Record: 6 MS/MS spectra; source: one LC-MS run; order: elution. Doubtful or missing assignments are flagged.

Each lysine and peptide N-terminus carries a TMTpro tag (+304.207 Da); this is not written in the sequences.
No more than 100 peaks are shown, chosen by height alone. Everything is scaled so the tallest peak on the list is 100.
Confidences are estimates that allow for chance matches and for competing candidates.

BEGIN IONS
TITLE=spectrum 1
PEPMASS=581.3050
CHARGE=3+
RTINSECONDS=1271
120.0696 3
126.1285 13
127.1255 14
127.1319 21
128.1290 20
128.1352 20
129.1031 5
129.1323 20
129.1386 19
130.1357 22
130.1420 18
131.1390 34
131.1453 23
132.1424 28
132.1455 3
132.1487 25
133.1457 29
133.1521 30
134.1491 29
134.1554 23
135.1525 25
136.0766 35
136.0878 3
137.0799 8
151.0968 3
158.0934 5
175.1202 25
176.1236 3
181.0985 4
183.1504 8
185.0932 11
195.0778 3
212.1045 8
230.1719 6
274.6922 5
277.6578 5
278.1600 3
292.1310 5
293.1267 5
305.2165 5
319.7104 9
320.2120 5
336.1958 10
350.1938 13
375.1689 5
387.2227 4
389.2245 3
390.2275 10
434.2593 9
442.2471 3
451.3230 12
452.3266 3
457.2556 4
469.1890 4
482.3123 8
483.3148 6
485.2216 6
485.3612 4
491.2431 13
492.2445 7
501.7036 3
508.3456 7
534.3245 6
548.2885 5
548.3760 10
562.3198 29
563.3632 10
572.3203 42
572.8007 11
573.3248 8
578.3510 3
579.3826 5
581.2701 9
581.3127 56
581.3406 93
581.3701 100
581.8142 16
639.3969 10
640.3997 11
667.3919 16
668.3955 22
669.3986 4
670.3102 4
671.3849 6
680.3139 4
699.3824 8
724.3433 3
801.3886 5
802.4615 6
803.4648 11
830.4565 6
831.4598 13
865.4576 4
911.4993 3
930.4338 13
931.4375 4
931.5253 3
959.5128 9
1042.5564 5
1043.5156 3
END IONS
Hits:
* EQHIENDPTQAR, probability 80%
Peak labels:
126.1285 reporter
127.1255 reporter
127.1319 reporter
128.1290 reporter
128.1352 reporter
129.1323 reporter
129.1386 reporter
130.1357 reporter
130.1420 reporter
131.1390 reporter
131.1453 reporter
132.1424 reporter
132.1455 reporter
132.1487 reporter
133.1457 reporter
133.1521 reporter
134.1491 reporter
134.1554 reporter
135.1525 reporter
158.0934 y1-17
175.1202 y1
176.1236 y1+i
277.6578 y5-18(2+)
278.1600 y5-18(2+)+i
305.2165 tag ion
350.1938 b3(2+)
434.2593 b1
457.2556 y4-18
534.3245 a2
562.3198 b2
572.3203 y5
573.3248 y5+i
671.3849 a3
699.3824 b3
801.3886 y7
930.4338 y8
931.4375 y8+i
1043.5156 y9

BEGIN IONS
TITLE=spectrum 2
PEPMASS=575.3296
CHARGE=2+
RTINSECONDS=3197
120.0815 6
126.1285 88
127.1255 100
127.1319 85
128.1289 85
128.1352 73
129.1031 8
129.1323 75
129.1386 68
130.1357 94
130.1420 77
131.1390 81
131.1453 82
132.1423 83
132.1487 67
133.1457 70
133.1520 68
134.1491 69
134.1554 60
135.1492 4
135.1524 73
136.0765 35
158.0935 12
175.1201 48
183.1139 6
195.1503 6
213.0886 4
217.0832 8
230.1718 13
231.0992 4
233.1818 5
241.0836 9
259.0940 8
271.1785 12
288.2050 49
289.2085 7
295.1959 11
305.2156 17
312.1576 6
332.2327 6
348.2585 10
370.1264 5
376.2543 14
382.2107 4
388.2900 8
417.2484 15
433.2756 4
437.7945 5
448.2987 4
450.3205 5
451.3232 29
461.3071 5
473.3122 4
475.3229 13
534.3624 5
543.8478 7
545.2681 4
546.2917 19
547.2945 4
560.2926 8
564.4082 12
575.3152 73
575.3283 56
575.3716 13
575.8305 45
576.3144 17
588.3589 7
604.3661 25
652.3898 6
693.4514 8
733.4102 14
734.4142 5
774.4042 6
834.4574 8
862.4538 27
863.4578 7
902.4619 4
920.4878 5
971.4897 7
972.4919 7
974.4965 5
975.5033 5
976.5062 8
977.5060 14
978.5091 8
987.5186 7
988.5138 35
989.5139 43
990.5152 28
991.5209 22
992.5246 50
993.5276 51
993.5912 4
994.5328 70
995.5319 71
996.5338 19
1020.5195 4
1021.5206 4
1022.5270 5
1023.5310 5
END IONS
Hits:
* AVEEELR, probability 85%
PTMs: only the fixed ones
Intensity explained: 68%
Cleavages seen: 6 of 6
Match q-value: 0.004
Residues the ladder does not order: none
Peak labels:
126.1285 reporter
127.1255 reporter
127.1319 reporter
128.1289 reporter
128.1352 reporter
129.1323 reporter
129.1386 reporter
130.1357 reporter
130.1420 reporter
131.1390 reporter
131.1453 reporter
132.1423 reporter
132.1487 reporter
133.1457 reporter
133.1520 reporter
134.1491 reporter
134.1554 reporter
135.1492 reporter
135.1524 reporter
158.0935 y1-17
175.1201 y1
271.1785 y2-17
288.2050 y2
289.2085 y2+i
305.2156 tag ion
348.2585 a1
376.2543 b1
417.2484 y3
475.3229 b2
546.2917 y4
547.2945 y4+i
575.3283 parent(2+)
575.8305 parent(2+)+i
604.3661 b3
733.4102 b4
734.4142 b4+i
774.4042 y6
834.4574 a5
862.4538 b5
863.4578 b5+i

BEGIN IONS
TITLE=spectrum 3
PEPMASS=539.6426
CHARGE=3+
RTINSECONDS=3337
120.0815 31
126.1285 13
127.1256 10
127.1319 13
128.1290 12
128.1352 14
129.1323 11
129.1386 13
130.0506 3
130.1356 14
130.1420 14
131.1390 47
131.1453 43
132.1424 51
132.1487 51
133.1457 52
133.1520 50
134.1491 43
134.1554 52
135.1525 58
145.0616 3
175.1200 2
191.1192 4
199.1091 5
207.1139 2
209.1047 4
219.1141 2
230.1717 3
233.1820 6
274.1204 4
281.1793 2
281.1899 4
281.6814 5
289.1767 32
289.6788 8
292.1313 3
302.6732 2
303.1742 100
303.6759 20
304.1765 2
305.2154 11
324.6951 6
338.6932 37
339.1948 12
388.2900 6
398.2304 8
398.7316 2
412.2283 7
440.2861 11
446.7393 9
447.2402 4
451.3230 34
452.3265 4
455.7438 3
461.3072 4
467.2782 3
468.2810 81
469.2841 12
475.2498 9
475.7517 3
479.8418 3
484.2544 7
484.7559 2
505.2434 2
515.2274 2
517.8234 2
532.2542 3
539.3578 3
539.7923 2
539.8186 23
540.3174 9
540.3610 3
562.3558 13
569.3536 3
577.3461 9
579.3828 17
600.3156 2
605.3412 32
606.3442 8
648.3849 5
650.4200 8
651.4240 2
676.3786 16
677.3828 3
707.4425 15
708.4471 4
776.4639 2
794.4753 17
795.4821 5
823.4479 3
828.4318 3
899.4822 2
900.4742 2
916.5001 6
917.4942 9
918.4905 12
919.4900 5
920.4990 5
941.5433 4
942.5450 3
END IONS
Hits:
* RM(ox)TNSQQK, probability 60%
Peak labels:
126.1285 reporter
127.1256 reporter
127.1319 reporter
128.1290 reporter
128.1352 reporter
129.1323 reporter
129.1386 reporter
130.1356 reporter
130.1420 reporter
131.1390 reporter
131.1453 reporter
132.1424 reporter
132.1487 reporter
133.1457 reporter
133.1520 reporter
134.1491 reporter
134.1554 reporter
135.1525 reporter
281.6814 y2-17(2+)
305.2154 tag ion
412.2283 b4(2+)
446.7393 b5-18(2+)
447.2402 b5-18(2+)+i
451.3230 y1
452.3265 y1+i
455.7438 b5(2+)
562.3558 y2-17
579.3828 y2
707.4425 y3
708.4471 y3+i
776.4639 y4-18
794.4753 y4
795.4821 y4+i
823.4479 b4

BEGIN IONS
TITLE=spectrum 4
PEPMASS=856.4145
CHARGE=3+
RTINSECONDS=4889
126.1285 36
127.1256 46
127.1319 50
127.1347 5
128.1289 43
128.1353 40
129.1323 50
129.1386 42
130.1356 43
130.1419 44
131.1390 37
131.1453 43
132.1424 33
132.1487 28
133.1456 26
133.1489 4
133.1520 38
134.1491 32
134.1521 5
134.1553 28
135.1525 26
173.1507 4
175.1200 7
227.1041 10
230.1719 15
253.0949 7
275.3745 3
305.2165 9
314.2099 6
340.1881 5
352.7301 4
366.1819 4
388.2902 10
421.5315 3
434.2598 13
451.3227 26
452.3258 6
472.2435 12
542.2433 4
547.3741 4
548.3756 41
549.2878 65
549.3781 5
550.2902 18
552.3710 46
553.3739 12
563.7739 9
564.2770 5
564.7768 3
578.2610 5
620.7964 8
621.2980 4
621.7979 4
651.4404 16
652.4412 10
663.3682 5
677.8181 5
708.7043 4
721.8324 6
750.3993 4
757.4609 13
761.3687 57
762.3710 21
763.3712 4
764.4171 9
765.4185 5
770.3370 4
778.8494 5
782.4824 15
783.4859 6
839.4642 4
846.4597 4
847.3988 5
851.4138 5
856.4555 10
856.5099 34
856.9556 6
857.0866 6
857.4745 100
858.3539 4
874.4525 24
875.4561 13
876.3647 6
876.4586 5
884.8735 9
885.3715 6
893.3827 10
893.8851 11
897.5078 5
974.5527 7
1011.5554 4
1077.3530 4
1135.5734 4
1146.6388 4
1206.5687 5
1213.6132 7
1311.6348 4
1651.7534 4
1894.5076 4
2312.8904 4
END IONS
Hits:
* EDPDIHDNNSDNDMVTK, probability 99%
PTMs: only the fixed ones
Intensity explained: 75%
Cleavages seen: 13 of 16
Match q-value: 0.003
Source protein: Zinc finger BED domain-containing protein 3 (Zbed3, Q9D0L1)
Residues the ladder does not order: P3-D4, H6-D7, S10-D11
Peak labels:
126.1285 reporter
127.1256 reporter
127.1319 reporter
127.1347 reporter
128.1289 reporter
128.1353 reporter
129.1323 reporter
129.1386 reporter
130.1356 reporter
130.1419 reporter
131.1390 reporter
131.1453 reporter
132.1424 reporter
132.1487 reporter
133.1456 reporter
133.1489 reporter
133.1520 reporter
134.1491 reporter
134.1521 reporter
134.1553 reporter
135.1525 reporter
253.0949 internal-HD
305.2165 tag ion
366.1819 internal-DIH
434.2598 b1
451.3227 y1
452.3258 y1+i
549.2878 b2
550.2902 b2+i
552.3710 y2
553.3739 y2+i
563.7739 b7(2+)
564.2770 b7(2+)+i
564.7768 b7(2+)+2i
578.2610 internal-PDIHD
620.7964 b8(2+)
621.2980 b8(2+)+i
621.7979 b8(2+)+2i
651.4404 y3
652.4412 y3+i
677.8181 b9(2+)
761.3687 b4
762.3710 b4+i
763.3712 b4+2i
770.3370 b11-17(2+)
778.8494 b11(2+)
782.4824 y4
783.4859 y4+i
846.4597 a5
847.3988 y12(2+)
874.4525 b5
875.4561 b5+i
876.4586 b5+2i
884.8735 b13-17(2+)
885.3715 b13-17(2+)+i
893.3827 b13(2+)
893.8851 b13(2+)+i
897.5078 y5
1011.5554 y6
1213.6132 y8

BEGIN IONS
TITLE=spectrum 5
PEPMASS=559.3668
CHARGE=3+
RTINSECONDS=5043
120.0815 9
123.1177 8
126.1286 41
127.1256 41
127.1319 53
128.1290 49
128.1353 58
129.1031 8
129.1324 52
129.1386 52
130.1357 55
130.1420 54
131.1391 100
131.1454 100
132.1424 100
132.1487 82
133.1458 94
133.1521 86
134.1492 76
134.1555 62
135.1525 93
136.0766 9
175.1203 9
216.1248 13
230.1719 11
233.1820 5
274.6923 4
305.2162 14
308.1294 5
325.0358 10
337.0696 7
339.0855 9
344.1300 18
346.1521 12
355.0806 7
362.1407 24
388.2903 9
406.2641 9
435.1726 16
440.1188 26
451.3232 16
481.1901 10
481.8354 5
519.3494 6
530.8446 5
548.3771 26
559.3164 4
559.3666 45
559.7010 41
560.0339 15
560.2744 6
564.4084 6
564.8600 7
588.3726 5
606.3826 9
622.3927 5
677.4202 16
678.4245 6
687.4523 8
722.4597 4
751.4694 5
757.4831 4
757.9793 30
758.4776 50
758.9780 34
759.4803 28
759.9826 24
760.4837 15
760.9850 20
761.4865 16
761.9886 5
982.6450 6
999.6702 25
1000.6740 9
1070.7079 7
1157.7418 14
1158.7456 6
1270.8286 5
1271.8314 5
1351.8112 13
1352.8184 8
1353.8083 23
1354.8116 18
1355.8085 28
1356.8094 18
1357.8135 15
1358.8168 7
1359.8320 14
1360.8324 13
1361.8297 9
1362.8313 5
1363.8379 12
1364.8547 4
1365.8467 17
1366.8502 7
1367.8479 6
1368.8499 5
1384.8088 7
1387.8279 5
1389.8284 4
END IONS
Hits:
* TISAPVVRPK, probability 98%
PTMs: only the fixed ones
Intensity explained: 68%
Cleavages seen: 6 of 9
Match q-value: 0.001
Source protein: Protein Mdm4 (Mdm4, O35618)
Residues the ladder does not order: P5-R8
Peak labels:
126.1286 reporter
127.1256 reporter
127.1319 reporter
128.1290 reporter
128.1353 reporter
129.1324 reporter
129.1386 reporter
130.1357 reporter
130.1420 reporter
131.1391 reporter
131.1454 reporter
132.1424 reporter
132.1487 reporter
133.1458 reporter
133.1521 reporter
134.1492 reporter
134.1555 reporter
135.1525 reporter
274.6923 y2(2+)
305.2162 tag ion
406.2641 b1
451.3232 y1
519.3494 b2
548.3771 y2
559.3666 parent(3+)
559.7010 parent(3+)+i
560.0339 parent(3+)+2i
564.8600 b8(2+)
588.3726 b3-18
606.3826 b3
677.4202 b4
678.4245 b4+i
687.4523 y3-17
982.6450 y6-17
999.6702 y6
1000.6740 y6+i
1070.7079 y7
1157.7418 y8
1158.7456 y8+i
1270.8286 y9
1271.8314 y9+i

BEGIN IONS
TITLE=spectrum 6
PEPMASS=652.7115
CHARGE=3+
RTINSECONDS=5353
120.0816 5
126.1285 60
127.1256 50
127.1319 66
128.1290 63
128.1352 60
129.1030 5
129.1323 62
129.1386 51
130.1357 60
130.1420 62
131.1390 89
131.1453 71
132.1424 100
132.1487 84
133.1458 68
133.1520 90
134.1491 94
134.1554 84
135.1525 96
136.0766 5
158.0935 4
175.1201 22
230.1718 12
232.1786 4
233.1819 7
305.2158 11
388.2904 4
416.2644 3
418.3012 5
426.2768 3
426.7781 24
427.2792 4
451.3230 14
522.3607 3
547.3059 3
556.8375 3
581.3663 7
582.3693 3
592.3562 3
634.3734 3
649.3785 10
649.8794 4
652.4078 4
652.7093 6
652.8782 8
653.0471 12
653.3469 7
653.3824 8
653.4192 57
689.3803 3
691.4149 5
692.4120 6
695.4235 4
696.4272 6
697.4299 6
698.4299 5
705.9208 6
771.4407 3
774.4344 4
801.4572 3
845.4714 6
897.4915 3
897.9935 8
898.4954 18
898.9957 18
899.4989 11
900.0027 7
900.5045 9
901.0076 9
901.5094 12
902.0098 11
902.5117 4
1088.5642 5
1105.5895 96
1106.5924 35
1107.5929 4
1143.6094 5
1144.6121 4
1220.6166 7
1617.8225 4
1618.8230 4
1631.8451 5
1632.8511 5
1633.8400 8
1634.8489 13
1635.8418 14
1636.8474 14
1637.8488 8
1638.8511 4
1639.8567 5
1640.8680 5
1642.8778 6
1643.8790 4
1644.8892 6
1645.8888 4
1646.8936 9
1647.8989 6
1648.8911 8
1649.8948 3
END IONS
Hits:
* NTKWEMAAQLR, probability 70%
Peak labels:
126.1285 reporter
127.1256 reporter
127.1319 reporter
128.1290 reporter
128.1352 reporter
129.1323 reporter
129.1386 reporter
130.1357 reporter
130.1420 reporter
131.1390 reporter
131.1453 reporter
132.1424 reporter
132.1487 reporter
133.1458 reporter
133.1520 reporter
134.1491 reporter
134.1554 reporter
135.1525 reporter
158.0935 y1-17
175.1201 y1
305.2158 tag ion
416.2644 y3
634.3734 b5(2+)
652.7093 parent(3+)
653.0471 parent(3+)+i
653.3824 parent(3+)+2i
689.3803 y6

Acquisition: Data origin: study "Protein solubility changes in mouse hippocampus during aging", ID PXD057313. The specimen is from Mus musculus. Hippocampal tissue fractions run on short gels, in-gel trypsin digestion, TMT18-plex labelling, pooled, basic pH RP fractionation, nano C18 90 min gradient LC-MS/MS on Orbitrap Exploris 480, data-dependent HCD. The sample: run type: fraction series; material: hippocampus; fraction: 12. Proteins were subjected to digestion with trypsin. The spectra come from Orbitrap Exploris 480, and fragmentation was by HCD.